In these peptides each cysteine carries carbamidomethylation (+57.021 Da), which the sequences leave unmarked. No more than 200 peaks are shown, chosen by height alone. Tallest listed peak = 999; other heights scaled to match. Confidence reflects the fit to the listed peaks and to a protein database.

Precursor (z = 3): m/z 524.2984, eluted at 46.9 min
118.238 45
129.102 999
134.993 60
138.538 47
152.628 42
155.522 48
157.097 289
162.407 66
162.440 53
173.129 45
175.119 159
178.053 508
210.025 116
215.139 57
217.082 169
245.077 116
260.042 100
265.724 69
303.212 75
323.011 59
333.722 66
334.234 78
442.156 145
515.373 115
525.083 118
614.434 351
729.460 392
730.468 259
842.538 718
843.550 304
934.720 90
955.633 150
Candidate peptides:
  GVDENTIIDVLVKR, probability 99%
Elemental formula: C68H119N19O23
Calculated mass: 1569.8726 Da
Species: Salmo salar
Order not shown by the fragments: G1-V2, D3-T6, L11-V12
Assignments:
* 129.102 = a2
* 157.097 = b2
* 175.119 = y1
* 215.139 = internal TI
* 217.082 = internal DE-CO
* 245.077 = internal DE
* 303.212 = y2
* 515.373 = y4
* 614.434 = y5
* 729.460 = y6
* 730.468 = y6 M+1
* 842.538 = y7
* 955.633 = y8

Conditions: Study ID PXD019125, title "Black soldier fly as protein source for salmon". Sample: Salmo salar. The study tested how diets with graded levels of black soldier fly larvae meal or paste, replacing part of the protein of a fishmeal and plant protein control diet, affect gut health, immune response and the skin mucus proteome of pre-smolt Atlantic salmon. Seven diets (two controls, three larvae meal levels, two larvae paste levels) were fed to triplicate tanks for seven weeks, and skin mucus from three fish per diet was analysed by label-free proteomics. Recorded for this sample: material: skin mucus; time: 7 weeks of feeding. Digested with trypsin. Instrument used: Q Exactive. Fragmentation used: HCD.